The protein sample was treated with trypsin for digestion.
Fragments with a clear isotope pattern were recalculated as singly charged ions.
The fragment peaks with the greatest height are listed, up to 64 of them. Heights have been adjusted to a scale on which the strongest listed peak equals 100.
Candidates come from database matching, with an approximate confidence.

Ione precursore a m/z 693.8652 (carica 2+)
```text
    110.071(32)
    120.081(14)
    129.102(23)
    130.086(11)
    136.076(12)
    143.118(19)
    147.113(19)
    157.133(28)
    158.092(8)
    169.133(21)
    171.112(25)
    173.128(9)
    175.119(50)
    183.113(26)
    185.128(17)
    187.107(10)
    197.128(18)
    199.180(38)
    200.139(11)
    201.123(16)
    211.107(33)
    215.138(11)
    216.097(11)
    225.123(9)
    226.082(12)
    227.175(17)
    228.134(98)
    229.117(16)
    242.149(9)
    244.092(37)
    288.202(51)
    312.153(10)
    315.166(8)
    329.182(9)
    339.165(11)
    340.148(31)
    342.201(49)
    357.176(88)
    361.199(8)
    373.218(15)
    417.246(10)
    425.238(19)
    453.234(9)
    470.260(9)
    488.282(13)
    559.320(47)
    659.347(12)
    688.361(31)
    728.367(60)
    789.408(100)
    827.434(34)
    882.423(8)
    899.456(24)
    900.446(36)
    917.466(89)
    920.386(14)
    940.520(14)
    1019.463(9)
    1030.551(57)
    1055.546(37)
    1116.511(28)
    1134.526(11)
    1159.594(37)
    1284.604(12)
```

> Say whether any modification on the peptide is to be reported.
Negative.

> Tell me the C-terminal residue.
Arginine, R.

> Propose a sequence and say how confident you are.
1. LNELQTEAAELR: 99%

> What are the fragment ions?
y1 (175.119) | y2 (288.202) | y3 (417.246) | y4 (488.282) | y5 (559.320) | y6 (688.361) | y7 (789.408) | y8 (917.466) | y9 (1030.551) | y10 (1159.594) | b2 (228.134) | b3 (357.176) | b4 (470.260) | y1-17 (158.092) | y8-17 (900.446) | b2-17 (211.107) | b3-18 (339.165) | b3-17 (340.148) | b4-17 (453.234) | b8-17 (882.423) | a2 (200.139) | a3 (329.182) | internal NE-28 (216.097) | internal NE-18 (226.082) | internal LQ (242.149) | internal NE (244.092)

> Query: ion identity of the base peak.
Peak at m/z 789.408, assigned y7: the last 7 residues (TEAAELR), charge 1+.

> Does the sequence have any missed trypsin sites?
None were missed.

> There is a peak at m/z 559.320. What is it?
Assignment for m/z 559.320: y5, i.e. the last 5 residues (AAELR), charge 1+.